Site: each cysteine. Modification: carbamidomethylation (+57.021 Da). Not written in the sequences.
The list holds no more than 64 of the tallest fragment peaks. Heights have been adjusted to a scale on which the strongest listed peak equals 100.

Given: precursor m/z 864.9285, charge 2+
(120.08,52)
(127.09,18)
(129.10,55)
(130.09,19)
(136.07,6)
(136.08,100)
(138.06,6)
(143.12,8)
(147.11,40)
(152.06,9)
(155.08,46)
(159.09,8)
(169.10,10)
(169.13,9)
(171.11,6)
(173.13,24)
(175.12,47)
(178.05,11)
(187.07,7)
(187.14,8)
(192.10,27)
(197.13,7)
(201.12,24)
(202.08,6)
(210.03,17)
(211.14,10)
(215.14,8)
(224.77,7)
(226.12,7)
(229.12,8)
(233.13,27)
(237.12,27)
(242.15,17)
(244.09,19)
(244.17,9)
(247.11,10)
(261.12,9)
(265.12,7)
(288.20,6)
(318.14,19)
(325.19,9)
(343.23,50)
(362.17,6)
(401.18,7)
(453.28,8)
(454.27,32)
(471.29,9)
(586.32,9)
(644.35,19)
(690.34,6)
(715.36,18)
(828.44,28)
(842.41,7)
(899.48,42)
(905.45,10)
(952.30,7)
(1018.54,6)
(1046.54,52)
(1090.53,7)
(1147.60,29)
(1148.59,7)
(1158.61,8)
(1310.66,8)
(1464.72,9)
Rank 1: YTGPYTFALEDQPVK [99%]
Bond coverage: 11 of 14
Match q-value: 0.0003
Peak labels: 147.11 -> y1; 343.23 -> y3; 471.29 -> y4; 586.32 -> y5; 715.36 -> y6; 828.44 -> y7; 899.48 -> y8; 1046.54 -> y9; 1147.60 -> y10; 1310.66 -> y11; 265.12 -> b2; 129.10 -> y1-H2O; 130.09 -> y1-NH3; 453.28 -> y4-H2O; 454.27 -> y4-NH3; 247.11 -> b2-H2O; 401.18 -> b4-H2O; 237.12 -> a2; 127.09 -> internal GP-CO; 155.08 -> internal GP; 169.13 -> internal PV-CO; 197.13 -> internal PV; 226.12 -> internal QP; 233.13 -> internal PY-CO; 244.09 -> internal DQ; 261.12 -> internal PY; 318.14 -> internal GPY; 325.19 -> internal QPV; 362.17 -> internal PYT; 120.08 -> immonium F; 136.08 -> immonium Y

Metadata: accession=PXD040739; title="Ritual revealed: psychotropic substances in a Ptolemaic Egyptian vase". Conditions of this sample: material: archaeological vase residue (pulverized pottery); extract: SDS digest with trypsin (S-Trap). Digestion of the proteins employed trypsin. These are HCD spectra acquired on Q Exactive Plus.